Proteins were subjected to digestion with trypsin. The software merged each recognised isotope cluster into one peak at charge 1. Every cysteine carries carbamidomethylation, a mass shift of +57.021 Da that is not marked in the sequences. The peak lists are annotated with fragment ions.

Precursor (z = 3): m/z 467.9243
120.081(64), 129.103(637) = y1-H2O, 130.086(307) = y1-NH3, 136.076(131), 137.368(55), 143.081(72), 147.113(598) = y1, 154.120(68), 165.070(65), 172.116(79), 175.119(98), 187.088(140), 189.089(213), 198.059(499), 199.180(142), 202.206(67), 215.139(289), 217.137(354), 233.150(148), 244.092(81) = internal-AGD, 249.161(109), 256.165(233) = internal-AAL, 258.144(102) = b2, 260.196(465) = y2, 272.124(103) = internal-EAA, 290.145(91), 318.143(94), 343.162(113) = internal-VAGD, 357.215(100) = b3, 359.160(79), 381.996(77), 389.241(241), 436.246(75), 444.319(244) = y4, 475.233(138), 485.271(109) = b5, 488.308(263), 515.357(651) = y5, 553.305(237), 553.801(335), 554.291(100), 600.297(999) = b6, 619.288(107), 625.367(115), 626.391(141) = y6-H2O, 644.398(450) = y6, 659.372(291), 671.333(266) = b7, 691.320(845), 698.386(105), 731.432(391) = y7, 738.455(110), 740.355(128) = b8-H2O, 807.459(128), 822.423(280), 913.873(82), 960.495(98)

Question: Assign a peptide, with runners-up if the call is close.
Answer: KEVAGDASEAALLK - firm, 99%

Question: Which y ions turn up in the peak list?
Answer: y1, y2, y4, y5, y6 and y7.

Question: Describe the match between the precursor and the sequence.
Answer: We calculate m/z 467.9243, so the error is 0.0 ppm.

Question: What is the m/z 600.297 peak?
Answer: Identity of m/z 600.297: b6 - the first 6 residues (KEVAGD), charge 1+.